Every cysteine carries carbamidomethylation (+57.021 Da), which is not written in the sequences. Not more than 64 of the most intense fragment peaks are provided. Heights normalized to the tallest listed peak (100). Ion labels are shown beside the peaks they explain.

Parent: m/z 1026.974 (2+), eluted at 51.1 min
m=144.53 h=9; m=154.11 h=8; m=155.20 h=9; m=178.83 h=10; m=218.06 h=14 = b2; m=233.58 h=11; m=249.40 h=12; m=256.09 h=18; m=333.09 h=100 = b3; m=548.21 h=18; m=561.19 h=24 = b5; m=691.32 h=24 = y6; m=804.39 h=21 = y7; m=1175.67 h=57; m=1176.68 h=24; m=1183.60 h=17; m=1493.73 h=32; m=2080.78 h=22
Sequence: CGDIDPTVVEYIAQCANK (very likely)
PTMs: only the fixed ones | Chemical formula: C86H137N23O31S2 | Matched intensity: 42% | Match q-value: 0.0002 | Source protein: Acetate kinase (ackA, Q9ZKU5) | Protein positions: 243-260 | Taxon: Helicobacter pylori | Observed mass: 2051.933 Da

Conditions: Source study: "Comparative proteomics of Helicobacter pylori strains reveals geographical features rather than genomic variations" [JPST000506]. The sample: organism: Helicobacter pylori. Proteins were cut into peptides with trypsin.